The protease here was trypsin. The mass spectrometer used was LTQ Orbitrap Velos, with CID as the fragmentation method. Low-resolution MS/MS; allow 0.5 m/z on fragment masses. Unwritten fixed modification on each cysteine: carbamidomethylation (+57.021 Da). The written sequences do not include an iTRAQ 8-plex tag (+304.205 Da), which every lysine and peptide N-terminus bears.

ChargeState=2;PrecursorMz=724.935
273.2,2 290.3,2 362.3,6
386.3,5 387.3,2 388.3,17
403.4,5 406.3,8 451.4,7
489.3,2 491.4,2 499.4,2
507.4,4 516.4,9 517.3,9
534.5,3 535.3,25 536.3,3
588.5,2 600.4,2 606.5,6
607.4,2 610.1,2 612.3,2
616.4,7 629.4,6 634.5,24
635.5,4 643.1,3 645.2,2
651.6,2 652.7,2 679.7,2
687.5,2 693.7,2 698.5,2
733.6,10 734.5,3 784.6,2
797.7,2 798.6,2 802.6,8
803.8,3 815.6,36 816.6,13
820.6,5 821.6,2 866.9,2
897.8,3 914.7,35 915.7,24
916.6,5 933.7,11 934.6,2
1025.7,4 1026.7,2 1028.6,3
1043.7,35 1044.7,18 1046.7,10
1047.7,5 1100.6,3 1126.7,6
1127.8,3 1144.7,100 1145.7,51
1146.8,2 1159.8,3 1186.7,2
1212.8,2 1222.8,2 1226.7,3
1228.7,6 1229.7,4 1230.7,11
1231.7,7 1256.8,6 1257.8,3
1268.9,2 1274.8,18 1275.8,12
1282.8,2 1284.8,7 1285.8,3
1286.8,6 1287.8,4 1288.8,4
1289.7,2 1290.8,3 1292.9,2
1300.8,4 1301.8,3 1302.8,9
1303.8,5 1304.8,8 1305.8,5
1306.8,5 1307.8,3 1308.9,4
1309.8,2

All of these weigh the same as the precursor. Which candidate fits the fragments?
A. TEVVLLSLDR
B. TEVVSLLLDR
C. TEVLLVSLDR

The answer is TEVVSLLLDR, option B.

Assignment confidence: 99%
Marked peaks: 290.3 is y_2 +DR; 403.4 is y_3 +L; 516.4 is y_4 +L; 629.4 is y_5 +L; 815.6 is y_7 +VS; 914.7 is y_8 +V; 1043.7 is y_9 +E; 406.3 is b_1 +T; 535.3 is b_2 +E; 634.5 is b_3 +V; 733.6 is b_4 +V; 820.6 is b_5 +S; 933.7 is b_6 +L; 1046.7 is b_7 +L; 1159.8 is b_8 +L; 1274.8 is b_9 +D; 273.2 is y_2-NH3; 386.3 is y_3-NH3; 499.4 is y_4-NH3; 698.5 is y_6-H2O; 1025.7 is y_9-H2O; 517.3 is b_2-H2O; 616.4 is b_3-H2O; 802.6 is b_5-H2O; 1028.6 is b_7-H2O; 1256.8 is b_9-H2O; 507.4 is a_2; 606.5 is a_3; 536.3 is b_2 iso1; 635.5 is b_3 iso1; 734.5 is b_4 iso1; 803.8 is b_5-H2O iso1; 816.6 is y_7 iso1; 821.6 is b_5 iso1; 915.7 is y_8 iso1; 934.6 is b_6 iso1; 1044.7 is y_9 iso1; 1047.7 is b_7 iso1; 1257.8 is b_9-H2O iso1; 1275.8 is b_9 iso1